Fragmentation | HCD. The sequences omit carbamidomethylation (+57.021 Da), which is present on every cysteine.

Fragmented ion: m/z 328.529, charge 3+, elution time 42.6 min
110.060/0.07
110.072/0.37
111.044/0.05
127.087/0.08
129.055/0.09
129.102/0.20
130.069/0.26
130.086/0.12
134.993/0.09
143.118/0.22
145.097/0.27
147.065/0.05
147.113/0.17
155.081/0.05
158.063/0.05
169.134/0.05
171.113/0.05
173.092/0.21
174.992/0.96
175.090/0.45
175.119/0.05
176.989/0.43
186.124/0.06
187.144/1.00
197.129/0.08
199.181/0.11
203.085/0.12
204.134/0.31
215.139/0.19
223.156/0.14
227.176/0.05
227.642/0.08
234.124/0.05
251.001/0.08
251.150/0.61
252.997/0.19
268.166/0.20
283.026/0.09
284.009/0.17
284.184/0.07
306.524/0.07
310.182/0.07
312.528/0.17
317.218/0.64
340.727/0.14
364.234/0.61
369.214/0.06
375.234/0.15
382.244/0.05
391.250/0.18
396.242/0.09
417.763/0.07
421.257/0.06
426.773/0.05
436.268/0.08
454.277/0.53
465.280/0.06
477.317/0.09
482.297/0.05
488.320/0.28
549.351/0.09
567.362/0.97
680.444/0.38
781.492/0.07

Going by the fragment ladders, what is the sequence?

The precursor's neutral mass is 982.565 Da, given m/z 328.529 and charge 3+.

y series, C-terminal residue first, counted from water plus a proton (19.018):
y1 147.113: +128.095 = K
y2 204.134: +57.021 = G
y3 317.218: +113.084 = L/I
y4 454.277: +137.059 = H
y5 567.362: +113.085 = L/I
y6 680.444: +113.082 = L/I
y7 781.492: +101.048 = T
Subtracting the last y ion from MH+: 202.08 = possibly A + M, or T + T

Putting the steps together: <202.08>TLLHLGK. This is not a full sequence. L is written for L/I.

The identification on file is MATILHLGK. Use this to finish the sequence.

MA weighs 202.078, for the gap of 202.08.
The whole peptide comes to 982.563 Da, against 982.565 measured.

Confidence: near certain, 99%
Ions assigned: y5 (567.362), y3 (317.218), int ILH (364.234), y4 (454.277), a2 (175.090), y6 (680.444), H immonium (110.072), y2 (204.134), y1-H2O (129.102), y7^2+ (391.250), y1 (147.113), y6^2+ (340.727), y1-NH3 (130.086), b2 (203.085), int ILHL (477.317), y4^2+ (227.642), y4-H2O (436.268), y5^2+ (284.184), y8-H2O^2+ (417.763), y7 (781.492), y2-H2O (186.124), int LHLG (421.257), int TILH (465.280), y8^2+ (426.773), y7-H2O^2+ (382.244)